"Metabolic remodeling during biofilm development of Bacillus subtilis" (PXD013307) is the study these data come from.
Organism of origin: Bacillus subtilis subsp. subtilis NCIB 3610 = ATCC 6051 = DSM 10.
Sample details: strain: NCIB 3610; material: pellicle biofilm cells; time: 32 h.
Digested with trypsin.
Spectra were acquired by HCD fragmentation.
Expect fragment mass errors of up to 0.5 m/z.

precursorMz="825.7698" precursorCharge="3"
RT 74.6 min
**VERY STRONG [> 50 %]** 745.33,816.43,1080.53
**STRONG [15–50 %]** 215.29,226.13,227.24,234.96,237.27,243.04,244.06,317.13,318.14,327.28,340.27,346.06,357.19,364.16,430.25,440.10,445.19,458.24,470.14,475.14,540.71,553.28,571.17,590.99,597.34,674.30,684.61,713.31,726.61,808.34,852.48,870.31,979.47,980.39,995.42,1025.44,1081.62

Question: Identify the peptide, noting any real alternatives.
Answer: TIDQLLDAPLESVTYAAEDLGIK (99%)

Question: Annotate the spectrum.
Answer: y8 (816.43), y10 or b10 (1080.53), y7 (745.33), y9 (979.47), y6 (674.30), b4 (458.24), b5-H2O (553.28), y4 (430.25), y10 2+ or b10 2+ (540.71), b5 (571.17), b8-H2O (852.48), b8 (870.31), y3 (317.13), b4-H2O (440.10), y9 M+1 (980.39)

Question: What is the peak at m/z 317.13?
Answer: The m/z 317.13 peak is y3, meaning the last 3 residues (GIK), charge 1+.

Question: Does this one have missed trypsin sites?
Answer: No.